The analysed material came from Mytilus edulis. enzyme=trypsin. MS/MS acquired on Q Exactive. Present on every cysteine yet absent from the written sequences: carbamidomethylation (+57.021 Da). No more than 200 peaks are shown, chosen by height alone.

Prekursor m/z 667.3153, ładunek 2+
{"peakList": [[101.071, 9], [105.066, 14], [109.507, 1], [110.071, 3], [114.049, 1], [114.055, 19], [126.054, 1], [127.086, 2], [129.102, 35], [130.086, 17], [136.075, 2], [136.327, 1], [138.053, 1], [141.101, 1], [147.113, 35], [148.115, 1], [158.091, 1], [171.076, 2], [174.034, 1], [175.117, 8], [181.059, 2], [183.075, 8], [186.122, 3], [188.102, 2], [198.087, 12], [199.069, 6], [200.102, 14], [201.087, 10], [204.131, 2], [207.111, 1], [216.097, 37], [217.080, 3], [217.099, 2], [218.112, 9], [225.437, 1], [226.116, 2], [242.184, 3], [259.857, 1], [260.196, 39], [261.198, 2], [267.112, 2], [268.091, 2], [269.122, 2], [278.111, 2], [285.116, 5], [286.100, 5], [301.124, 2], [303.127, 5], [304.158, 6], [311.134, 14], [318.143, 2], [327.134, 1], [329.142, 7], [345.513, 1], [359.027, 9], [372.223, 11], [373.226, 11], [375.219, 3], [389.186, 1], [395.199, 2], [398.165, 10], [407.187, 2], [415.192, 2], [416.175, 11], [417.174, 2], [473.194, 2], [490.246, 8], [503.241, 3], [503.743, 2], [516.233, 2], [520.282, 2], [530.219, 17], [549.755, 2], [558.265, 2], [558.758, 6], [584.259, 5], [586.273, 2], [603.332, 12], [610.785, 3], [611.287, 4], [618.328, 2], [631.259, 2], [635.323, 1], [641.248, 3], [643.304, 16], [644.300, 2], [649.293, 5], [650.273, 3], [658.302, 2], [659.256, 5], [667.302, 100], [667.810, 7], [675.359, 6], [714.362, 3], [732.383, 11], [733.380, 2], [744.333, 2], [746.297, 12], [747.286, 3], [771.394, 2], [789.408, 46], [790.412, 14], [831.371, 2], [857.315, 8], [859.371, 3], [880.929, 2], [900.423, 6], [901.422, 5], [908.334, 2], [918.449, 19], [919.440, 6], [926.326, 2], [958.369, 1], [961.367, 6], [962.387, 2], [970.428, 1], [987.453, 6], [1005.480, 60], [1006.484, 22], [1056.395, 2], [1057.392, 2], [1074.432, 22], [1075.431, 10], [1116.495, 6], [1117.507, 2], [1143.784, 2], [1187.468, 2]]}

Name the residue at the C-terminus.
K (lysine).

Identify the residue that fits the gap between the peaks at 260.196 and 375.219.
Peak-to-peak difference 115.023; matches aspartate (D), residue mass 115.027.

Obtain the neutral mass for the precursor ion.
Multiplying (m/z − 1.00728) by 2 gives a neutral mass of 1332.616 Da.

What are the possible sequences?
(+42.01)-ASQSEGGGKDDIK
How sure: firm, 99%
Not ruled out: none in contention

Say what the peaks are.
101.071 = imm. Q, 114.055 = b1, 129.102 = y1-18, 130.086 = y1-17, 147.113 = y1, 148.115 = y1 iso1, 183.075 = b2-18, 186.122 = int. GK, 188.102 = int. SQ-28, 198.087 = int. SQ-18, 199.069 = int. SE-18, 201.087 = b2, 216.097 = int. SQ, 217.080 = int. SE, 217.099 = int. SQ iso1, 242.184 = y2-18, 260.196 = y2, 261.198 = y2 iso1, 285.116 = int. SQS-18, 303.127 = int. SQS, 311.134 = b3-18, 329.142 = b3, 375.219 = y3, 395.199 = y8^2+, 398.165 = b4-18, 416.175 = b4, 417.174 = b4 iso1, 490.246 = y4, 503.241 = y10^2+, 503.743 = y10^2+ iso1, 558.265 = y11-18^2+, 558.758 = y11-17^2+, 610.785 = y12^2+, 641.248 = b7-18, 658.302 = p-18^2+, 659.256 = b7, 675.359 = y6, 714.362 = y7-18, 732.383 = y7, 733.380 = y7 iso1, 771.394 = y8-18, 789.408 = y8, 790.412 = y8 iso1, 900.423 = y9-18, 901.422 = y9-18 iso1, 918.449 = y9, 987.453 = y10-18, 1005.480 = y10, 1006.484 = y10 iso1, 1056.395 = b11-18, 1057.392 = b11-18 iso1, 1074.432 = b11, 1075.431 = b11 iso1, 1116.495 = y11-17, 1117.507 = y11-17 iso1

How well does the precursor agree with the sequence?
The deviation from the calculated m/z of 667.3151 is +0.2 ppm.

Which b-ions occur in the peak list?
b1, b2, b3, b4, b7 and b11.